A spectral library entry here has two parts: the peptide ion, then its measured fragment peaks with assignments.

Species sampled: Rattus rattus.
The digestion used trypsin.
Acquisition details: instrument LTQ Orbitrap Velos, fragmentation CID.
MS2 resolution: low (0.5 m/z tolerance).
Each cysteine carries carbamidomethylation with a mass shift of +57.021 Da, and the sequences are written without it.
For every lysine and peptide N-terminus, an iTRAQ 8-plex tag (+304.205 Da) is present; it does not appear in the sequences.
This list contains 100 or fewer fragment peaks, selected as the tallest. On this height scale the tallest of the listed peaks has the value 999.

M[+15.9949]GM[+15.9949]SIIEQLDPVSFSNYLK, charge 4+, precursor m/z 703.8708
670.60 [999] "b9^2+"
564.41 [775] "y2"
451.35 [723] "y1"
737.62 [668] "y10^2+"
856.46 [656] "b5"
922.80 [458] "y13^2+"
979.38 [435] "y14^2+"
969.58 [383] "b6"
857.67 [347]
794.19 [305] "y11^2+"
614.00 [300] "b8^2+"
452.31 [290]
727.66 [264] "y3 or b10^2+"
549.82 [245] "b7^2+"
728.59 [201]
970.64 [195] "b6 13C"
419.82 [177]
485.39 [177] "b6^2+"
671.45 [172]
858.63 [162]
565.40 [153] "y2 13C"
910.46 [148]
795.30 [145]
656.35 [134] "b3"
428.82 [132] "b5^2+"
1023.49 [129]
980.12 [125]
743.36 [110] "b4"
371.30 [95]
911.56 [95]
1125.40 [94] "b17^2+"
405.67 [92]
599.35 [92]
738.46 [90]
1024.51 [88]
826.19 [88] "b12^2+"
1035.83 [88] "y15^2+"
679.83 [87] "y9^2+"
841.49 [86] "y4"
1098.57 [83] "b7"
923.60 [83]
725.40 [81] "b4-18"
928.62 [73] "y5"
363.29 [73]
864.78 [71]
414.71 [68]
860.04 [65]
1036.80 [65]
1162.54 [63]
1454.66 [62]
1455.69 [62]
1034.93 [62]
953.95 [61]
647.55 [59]
934.58 [59]
913.87 [59]
305.31 [58]
908.49 [58]
633.41 [58]
661.66 [58]
520.30 [57]
581.61 [54]
954.89 [54]
240.15 [54]
1163.62 [53]
863.87 [52]
796.47 [52]
719.59 [51]
978.46 [51]
865.83 [50]
971.69 [49]
563.45 [47]
468.09 [47]
201.09 [45]
243.15 [44]
219.24 [43]
750.80 [43]
726.48 [42] "b4-18 13C"
776.39 [42] "b11^2+"
751.93 [42]
775.49 [41]
509.24 [40] "b2"
627.47 [40]
1226.57 [39] "b8"
667.65 [39]
372.26 [38]
893.34 [38]
785.73 [37]
258.21 [37]
471.40 [37]
632.32 [37]
891.55 [37]
929.61 [37] "y5 13C"
282.70 [37] "y2^2+"
615.52 [36]
807.09 [36]
968.56 [36]
521.36 [35]
729.47 [35]
486.32 [34]
Confidence: 99%

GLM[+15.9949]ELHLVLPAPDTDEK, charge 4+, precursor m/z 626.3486
748.15 [999] "b11^2+"
664.11 [446] "b9^2+"
495.89 [351]
504.92 [310] "y6^2+"
451.37 [250] "y1"
580.39 [147] "y2"
558.03 [134] "b7^2+"
854.21 [88] "b13^2+"
695.43 [86] "y3"
733.71 [75]
748.98 [69]
429.23 [64]
486.93 [56]
962.31 [40] "b15^2+"
501.41 [40] "b6^2+"
597.29 [39]
684.96 [38]
712.63 [36] "b10^2+"
562.32 [34] "y2-18"
796.52 [34]
904.79 [32] "b14^2+"
762.18 [32]
726.34 [30]
452.35 [30] "y1 13C"
411.25 [28]
678.82 [28]
665.07 [27]
579.57 [26]
314.26 [25]
581.42 [25] "y2 13C"
593.61 [24]
450.51 [21]
588.71 [21] "y8^2+"
598.40 [19]
540.18 [19]
727.41 [17]
893.57 [16]
911.57 [15]
398.74 [15]
475.35 [15]
855.06 [15]
559.11 [14]
696.47 [14] "y3 13C"
649.92 [14]
219.28 [13]
381.12 [13]
839.46 [13]
213.15 [13]
496.76 [13]
641.83 [12]
217.12 [12]
990.57 [12]
710.47 [12]
508.35 [12]
734.57 [12]
430.41 [11]
563.47 [11] "y2-18 13C"
751.53 [11]
715.97 [10]
575.51 [10]
Confidence: 99%

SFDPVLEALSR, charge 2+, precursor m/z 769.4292
884.65 [999] "y8"
654.47 [625] "b3"
885.63 [372] "y8 13C"
1233.70 [273]
1234.66 [158]
655.46 [144] "b3 13C"
1146.68 [87] "y10"
446.42 [81] "y4"
636.47 [78] "b3-18"
874.38 [76]
999.66 [65] "y9"
881.64 [65]
809.97 [61]
653.65 [61]
1147.70 [53] "y10 13C"
810.69 [52]
1000.76 [49] "y9 13C"
850.61 [48] "b5"
374.38 [47]
565.44 [46]
1092.69 [46] "b7"
1054.87 [42]
392.35 [39] "b1"
688.50 [38] "y6"
848.02 [38]
820.28 [36]
866.65 [34] "y8-18"
1319.65 [33]
924.72 [31]
539.40 [31] "b2"
886.64 [30]
867.65 [30]
715.44 [30]
923.78 [29]
451.48 [29]
963.66 [28] "b6"
1093.67 [26] "b7 13C"
452.36 [26]
875.29 [26]
575.40 [25] "y5"
521.35 [24] "b2-18"
823.82 [24]
788.71 [23]
880.44 [23]
922.14 [21]
731.24 [21]
1215.66 [21]
716.27 [21]
637.44 [21]
733.49 [21] "b4-18"
1320.63 [20]
787.77 [20]
730.47 [20]
871.76 [20]
1391.84 [19]
930.78 [19]
1001.80 [18]
600.74 [18]
558.44 [18]
1027.56 [18]
1393.75 [18]
882.51 [18]
312.30 [18]
1163.64 [17]
851.58 [17] "b5 13C"
1235.57 [16]
511.45 [16]
798.72 [16]
997.42 [16]
798.02 [16]
1055.71 [15]
635.60 [15]
696.49 [15]
1375.77 [15]
1317.66 [15]
689.60 [15] "y6 13C"
566.42 [15]
725.92 [14]
848.82 [14]
685.68 [14]
1392.76 [14]
698.76 [14]
1394.79 [14]
1373.79 [14]
1318.70 [14]
695.60 [13]
1395.74 [13]
964.64 [13] "b6 13C"
732.49 [13]
522.42 [13]
982.63 [12]
824.67 [12]
1216.71 [12]
772.23 [12]
557.38 [12]
738.85 [12]
925.76 [12]
819.48 [12]
845.59 [12]
447.46 [11] "y4 13C"
Confidence: 99%